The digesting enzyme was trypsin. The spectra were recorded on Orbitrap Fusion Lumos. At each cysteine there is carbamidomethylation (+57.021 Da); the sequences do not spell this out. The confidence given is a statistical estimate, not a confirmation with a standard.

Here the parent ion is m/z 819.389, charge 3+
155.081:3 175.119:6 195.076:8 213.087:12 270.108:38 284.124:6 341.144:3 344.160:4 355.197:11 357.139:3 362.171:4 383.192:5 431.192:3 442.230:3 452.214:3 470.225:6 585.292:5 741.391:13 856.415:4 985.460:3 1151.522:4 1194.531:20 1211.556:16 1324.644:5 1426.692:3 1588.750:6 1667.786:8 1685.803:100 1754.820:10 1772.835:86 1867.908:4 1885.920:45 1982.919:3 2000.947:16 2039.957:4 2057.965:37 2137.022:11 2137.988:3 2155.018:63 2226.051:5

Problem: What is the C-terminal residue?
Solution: R, arginine.

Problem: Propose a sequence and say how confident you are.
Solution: ETAPGDISPYTIPEEDRHCIR
Estimated confidence: 99%

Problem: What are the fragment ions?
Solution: 155.08 internal PG, 175.12 y1, 213.09 b2-H2O, 270.11 internal PGD, 284.12 b3-H2O, 341.14 internal APGD, 344.16 internal PYT-H2O, 362.17 internal PYT, 383.19 internal PGDI, 470.23 internal PGDIS, 585.29 y4, 741.39 y5, 856.42 y6, 985.46 y7, 1194.53 y9-NH3, 1211.56 y9, 1324.64 y10, 1588.75 y12, 1667.79 y13-H2O, 1685.80 y13, 1754.82 y14-H2O, 1772.84 y14, 1867.91 y15-H2O, 1885.92 y15, 1982.92 y16-H2O, 2000.95 y16, 2039.96 y17-H2O, 2057.97 y17, 2137.02 y18-H2O, 2137.99 y18-NH3, 2155.02 y18, 2226.05 y19